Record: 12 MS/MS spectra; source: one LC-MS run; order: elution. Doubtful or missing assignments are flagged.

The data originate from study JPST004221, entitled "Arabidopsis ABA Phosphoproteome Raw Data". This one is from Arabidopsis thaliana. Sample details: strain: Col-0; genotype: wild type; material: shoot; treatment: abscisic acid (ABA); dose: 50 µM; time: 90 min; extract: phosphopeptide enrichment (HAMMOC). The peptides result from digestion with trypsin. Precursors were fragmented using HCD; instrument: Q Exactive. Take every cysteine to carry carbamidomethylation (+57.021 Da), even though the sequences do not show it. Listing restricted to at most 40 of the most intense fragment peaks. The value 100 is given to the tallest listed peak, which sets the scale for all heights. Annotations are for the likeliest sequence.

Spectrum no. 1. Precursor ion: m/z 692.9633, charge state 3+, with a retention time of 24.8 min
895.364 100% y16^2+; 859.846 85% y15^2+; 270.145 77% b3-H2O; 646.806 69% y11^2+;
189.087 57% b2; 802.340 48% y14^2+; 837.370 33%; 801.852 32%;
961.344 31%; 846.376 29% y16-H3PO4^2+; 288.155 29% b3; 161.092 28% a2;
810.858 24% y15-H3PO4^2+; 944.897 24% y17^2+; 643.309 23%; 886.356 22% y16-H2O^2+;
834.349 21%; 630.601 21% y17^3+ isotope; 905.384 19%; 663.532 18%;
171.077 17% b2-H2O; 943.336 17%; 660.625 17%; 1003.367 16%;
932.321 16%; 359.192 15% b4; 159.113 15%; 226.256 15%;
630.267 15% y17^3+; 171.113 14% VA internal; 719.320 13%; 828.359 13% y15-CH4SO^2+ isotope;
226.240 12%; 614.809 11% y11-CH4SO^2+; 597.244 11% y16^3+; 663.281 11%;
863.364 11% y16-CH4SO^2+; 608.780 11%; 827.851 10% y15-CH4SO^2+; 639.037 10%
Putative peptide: TSVADGSS(+79.97)PPHSHNIEM(+15.99)SK, favoured / TSVADGS(+79.97)SPPHSHNIEM(+15.99)SK, outside chance

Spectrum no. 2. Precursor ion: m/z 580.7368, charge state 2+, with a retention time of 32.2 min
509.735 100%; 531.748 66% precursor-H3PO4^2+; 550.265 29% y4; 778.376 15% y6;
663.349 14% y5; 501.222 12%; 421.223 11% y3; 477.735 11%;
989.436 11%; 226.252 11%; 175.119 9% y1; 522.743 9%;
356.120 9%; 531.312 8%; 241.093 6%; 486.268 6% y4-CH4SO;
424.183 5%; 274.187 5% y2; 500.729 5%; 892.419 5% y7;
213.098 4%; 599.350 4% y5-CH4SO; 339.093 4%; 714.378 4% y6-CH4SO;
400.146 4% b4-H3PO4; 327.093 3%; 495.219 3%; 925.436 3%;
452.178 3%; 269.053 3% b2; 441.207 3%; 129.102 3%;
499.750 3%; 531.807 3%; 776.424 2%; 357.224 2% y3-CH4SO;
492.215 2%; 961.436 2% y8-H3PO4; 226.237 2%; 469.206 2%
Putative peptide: TS(+79.97)NDLEM(+15.99)VR, favoured / T(+79.97)SNDLEM(+15.99)VR, outside chance

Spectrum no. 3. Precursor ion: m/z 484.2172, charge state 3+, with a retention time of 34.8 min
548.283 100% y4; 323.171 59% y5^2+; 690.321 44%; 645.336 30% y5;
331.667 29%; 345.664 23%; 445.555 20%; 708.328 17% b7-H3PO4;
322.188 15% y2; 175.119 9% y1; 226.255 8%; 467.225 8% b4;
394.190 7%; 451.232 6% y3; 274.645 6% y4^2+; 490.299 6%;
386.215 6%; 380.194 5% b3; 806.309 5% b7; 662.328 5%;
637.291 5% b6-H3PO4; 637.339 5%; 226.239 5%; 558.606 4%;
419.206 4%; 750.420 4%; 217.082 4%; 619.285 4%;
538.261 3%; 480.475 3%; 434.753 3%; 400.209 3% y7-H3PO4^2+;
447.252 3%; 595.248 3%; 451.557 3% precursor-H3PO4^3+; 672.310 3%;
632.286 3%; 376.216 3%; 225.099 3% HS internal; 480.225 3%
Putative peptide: IEHSST(+79.97)APPEFR, uncertain / IEHSS(+79.97)TAPPEFR, uncertain

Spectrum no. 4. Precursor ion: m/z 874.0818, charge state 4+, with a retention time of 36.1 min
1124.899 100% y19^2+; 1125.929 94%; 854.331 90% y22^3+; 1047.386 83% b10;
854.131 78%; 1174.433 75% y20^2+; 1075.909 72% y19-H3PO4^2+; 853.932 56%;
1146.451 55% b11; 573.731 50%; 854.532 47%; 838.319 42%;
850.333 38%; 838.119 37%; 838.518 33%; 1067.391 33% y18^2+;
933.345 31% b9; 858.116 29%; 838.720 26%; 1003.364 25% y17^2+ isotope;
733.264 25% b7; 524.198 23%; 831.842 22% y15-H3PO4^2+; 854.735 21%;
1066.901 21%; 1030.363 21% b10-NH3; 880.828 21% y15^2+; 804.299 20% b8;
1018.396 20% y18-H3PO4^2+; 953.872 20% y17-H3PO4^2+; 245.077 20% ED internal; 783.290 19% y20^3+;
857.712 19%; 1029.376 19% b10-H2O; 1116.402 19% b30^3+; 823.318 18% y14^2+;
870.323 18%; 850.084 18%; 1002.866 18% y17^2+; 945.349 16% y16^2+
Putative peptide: TGEDTNDAENVVDEDEDGDDDGS(+79.97)DEENKKEK, probable

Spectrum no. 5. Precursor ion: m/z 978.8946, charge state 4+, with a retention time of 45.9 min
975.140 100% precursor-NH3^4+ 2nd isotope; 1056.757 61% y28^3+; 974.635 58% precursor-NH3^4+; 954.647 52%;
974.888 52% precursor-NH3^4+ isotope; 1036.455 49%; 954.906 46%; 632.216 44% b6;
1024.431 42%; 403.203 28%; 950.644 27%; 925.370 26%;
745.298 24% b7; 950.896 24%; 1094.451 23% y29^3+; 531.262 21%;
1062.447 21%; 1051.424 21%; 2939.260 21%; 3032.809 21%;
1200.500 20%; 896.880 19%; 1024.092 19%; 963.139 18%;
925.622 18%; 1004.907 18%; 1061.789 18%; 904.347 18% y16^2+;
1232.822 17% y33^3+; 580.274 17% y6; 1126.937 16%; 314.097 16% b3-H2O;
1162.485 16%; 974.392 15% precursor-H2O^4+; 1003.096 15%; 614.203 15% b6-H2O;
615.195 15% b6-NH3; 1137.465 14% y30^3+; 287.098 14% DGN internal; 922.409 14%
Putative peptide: DTDGNEIGEETKDEQEDTVAEHS(+79.97)DHEENVTAM(+15.99)GGK, uncertain

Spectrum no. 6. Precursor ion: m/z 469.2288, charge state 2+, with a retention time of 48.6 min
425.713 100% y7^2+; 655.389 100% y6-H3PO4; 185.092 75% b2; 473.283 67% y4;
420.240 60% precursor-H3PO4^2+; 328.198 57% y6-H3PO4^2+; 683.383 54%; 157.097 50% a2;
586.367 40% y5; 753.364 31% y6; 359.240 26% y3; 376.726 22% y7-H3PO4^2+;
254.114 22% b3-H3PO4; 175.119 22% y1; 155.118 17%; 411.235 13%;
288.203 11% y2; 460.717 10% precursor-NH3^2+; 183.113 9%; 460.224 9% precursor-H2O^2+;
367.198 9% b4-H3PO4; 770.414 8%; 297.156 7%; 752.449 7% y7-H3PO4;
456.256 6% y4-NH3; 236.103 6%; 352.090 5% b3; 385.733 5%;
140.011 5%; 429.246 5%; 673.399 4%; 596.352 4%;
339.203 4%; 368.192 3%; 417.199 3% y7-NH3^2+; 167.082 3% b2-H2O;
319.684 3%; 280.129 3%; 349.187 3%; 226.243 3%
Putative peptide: SPS(+79.97)LNALR, secure

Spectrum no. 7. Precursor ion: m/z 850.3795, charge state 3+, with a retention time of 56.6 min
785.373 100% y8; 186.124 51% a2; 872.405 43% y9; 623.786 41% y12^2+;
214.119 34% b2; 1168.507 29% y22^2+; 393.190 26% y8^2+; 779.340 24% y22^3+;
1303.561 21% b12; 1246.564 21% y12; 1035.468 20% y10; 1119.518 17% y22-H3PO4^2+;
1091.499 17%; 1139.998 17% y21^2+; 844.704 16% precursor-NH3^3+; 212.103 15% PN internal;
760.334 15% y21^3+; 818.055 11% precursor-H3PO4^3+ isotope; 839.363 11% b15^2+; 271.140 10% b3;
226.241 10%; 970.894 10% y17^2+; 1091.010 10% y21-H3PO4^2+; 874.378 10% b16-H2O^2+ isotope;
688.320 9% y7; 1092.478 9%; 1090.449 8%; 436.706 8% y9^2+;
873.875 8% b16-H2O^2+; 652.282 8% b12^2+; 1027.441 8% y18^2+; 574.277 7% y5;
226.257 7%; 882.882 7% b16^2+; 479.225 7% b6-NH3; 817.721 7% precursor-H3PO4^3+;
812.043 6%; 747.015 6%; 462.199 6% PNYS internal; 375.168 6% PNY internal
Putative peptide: NVGPGAICRS(+79.97)PNPNYSPGGPAACR, probable

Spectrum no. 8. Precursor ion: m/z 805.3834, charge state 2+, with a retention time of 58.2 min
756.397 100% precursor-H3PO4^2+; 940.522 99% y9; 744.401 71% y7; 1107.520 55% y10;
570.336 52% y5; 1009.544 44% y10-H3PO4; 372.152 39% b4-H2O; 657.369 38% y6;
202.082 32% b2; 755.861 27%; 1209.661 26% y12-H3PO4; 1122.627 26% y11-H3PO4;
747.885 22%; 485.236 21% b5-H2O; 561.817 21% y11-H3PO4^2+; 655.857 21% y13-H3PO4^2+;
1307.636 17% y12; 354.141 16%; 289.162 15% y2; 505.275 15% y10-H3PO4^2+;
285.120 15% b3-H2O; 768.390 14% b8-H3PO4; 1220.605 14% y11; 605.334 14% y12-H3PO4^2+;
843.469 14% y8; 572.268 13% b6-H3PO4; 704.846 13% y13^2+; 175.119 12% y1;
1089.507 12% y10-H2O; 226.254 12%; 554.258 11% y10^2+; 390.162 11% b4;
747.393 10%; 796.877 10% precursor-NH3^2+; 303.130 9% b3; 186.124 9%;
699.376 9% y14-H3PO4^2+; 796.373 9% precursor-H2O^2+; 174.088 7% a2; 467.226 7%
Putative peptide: NSTSIS(+79.97)PVSSPALNR, secure

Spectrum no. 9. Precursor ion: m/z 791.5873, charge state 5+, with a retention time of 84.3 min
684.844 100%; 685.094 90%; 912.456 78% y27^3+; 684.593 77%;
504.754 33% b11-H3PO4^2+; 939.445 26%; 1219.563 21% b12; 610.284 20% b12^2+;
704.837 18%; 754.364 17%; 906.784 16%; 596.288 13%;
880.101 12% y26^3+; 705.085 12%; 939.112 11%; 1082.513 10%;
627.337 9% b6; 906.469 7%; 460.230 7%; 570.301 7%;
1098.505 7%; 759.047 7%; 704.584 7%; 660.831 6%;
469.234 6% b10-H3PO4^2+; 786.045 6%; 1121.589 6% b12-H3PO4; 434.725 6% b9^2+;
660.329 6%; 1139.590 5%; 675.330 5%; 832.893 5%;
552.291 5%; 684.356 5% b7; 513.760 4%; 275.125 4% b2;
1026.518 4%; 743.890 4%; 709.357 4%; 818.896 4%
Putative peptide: HHGPVVGPSS(+79.97)ALPPAITSAERPSGGDEARPSGWSSGIPR, outside chance / HHGPVVGPSSALPPAITSAERPSGGDEARPSGWSS(+79.97)GIPR, outside chance / HHGPVVGPSSALPPAITSAERPSGGDEARPSGWS(+79.97)SGIPR, outside chance / HHGPVVGPS(+79.97)SALPPAITSAERPSGGDEARPSGWSSGIPR, outside chance

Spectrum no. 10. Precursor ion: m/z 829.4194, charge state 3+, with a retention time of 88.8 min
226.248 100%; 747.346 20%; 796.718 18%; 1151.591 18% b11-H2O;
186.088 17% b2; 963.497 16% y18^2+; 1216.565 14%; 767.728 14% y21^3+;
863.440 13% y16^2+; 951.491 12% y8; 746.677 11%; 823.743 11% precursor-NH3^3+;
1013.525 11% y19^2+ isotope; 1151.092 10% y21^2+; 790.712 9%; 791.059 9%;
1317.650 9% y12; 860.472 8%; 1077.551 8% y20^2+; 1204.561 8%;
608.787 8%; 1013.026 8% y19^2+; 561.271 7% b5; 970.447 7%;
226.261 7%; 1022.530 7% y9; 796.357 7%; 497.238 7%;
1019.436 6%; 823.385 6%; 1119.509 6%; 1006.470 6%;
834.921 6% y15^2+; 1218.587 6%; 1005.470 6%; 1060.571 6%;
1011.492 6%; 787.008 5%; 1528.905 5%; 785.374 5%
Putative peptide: GQFEVSLGHTIASHAADNLVYTR, probable

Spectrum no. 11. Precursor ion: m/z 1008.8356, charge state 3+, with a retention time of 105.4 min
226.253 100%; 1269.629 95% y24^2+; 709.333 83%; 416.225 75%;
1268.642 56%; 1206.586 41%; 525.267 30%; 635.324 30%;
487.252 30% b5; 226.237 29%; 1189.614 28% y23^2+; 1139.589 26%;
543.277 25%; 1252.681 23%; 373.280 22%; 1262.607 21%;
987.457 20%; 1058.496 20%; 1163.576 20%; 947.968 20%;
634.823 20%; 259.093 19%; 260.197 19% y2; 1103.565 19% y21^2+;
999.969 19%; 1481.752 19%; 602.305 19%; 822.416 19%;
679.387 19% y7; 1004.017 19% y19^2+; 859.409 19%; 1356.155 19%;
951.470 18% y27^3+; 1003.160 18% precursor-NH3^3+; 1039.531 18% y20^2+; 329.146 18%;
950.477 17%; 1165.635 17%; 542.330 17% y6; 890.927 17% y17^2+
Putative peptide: ATSNICTAQALLANMAAM(+15.99)YAVYHGPAGLK, uncertain / ATSNICTAQALLANM(+15.99)AAMYAVYHGPAGLK, outside chance

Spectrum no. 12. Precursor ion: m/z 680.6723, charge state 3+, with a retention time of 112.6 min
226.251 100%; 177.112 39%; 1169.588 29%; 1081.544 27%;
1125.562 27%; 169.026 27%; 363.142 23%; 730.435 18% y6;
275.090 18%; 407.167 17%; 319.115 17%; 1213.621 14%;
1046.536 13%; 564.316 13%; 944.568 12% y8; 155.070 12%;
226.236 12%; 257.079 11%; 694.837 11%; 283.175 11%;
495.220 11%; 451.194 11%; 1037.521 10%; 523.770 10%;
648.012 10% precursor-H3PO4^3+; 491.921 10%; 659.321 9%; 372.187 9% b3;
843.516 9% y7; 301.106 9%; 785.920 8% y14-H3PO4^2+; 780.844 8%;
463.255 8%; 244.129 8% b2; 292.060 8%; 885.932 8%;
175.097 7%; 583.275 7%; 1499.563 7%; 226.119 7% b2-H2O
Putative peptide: DKQPT(+79.97)LGEM(+15.99)TLEDLLLK, probable